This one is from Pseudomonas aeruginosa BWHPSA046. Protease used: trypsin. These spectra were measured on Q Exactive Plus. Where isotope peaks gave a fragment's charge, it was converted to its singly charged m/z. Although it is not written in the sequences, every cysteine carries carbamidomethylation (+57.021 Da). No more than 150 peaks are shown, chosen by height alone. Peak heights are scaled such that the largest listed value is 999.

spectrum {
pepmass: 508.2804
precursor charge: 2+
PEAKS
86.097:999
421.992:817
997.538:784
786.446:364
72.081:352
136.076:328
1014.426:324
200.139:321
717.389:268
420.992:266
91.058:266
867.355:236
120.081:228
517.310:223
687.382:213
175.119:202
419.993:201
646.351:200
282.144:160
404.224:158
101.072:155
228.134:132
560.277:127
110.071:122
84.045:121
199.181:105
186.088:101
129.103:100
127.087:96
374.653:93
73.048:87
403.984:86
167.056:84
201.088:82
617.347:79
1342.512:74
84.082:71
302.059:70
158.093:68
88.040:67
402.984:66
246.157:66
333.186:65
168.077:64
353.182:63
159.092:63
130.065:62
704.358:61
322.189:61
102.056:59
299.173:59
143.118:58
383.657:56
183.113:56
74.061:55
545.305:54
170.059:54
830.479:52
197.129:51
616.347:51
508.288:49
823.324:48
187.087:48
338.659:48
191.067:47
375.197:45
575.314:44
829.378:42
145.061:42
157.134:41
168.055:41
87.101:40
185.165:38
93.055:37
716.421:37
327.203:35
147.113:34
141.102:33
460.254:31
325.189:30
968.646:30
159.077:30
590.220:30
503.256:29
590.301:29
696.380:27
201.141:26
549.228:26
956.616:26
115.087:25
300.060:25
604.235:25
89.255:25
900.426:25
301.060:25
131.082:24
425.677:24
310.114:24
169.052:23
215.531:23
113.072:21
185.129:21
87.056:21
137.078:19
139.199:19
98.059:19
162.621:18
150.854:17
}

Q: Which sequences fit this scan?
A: QGLAELAASR (98%)

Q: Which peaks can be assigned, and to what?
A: {"84.045": "imm. E-H2O", "86.097": "imm. L/I", "87.101": "imm. L/I isotope", "101.072": "a1", "102.056": "imm. E", "158.093": "a2", "168.077": "b2-H2O", "175.119": "y1", "186.088": "b2", "282.144": "b3-NH3", "299.173": "b3", "333.186": "y3", "353.182": "b4-NH3", "404.224": "y4", "517.310": "y5", "646.351": "y6", "717.389": "y7", "830.479": "y8"}